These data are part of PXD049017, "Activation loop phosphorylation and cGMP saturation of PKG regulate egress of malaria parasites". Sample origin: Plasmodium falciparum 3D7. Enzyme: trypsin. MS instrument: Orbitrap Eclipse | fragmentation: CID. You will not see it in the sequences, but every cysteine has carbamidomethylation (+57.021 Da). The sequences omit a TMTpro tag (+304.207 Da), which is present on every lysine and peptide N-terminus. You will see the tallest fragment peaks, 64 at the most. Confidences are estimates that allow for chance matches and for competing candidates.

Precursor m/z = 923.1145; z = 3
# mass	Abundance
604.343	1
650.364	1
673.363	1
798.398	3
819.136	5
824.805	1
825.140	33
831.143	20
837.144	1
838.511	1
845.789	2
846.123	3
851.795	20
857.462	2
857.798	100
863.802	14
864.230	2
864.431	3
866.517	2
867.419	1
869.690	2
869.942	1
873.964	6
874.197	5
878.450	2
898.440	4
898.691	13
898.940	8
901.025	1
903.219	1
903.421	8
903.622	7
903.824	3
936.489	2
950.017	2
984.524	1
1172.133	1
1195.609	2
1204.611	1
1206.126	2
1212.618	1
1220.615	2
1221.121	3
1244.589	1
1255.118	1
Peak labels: 798.398 b4; 866.517 b7-98^2; 950.017 b8-98^2; 936.489 y10-98^2; 1204.611 b12-98^2; 673.363 y6-98; 1244.589 b12-18^2; 867.419 b5-98; 650.364 b6-98^2; 604.343 y5
Peptide candidates: {"NYSES[Phospho]KKS[Phospho]S[Phospho]QTISR": "80%"}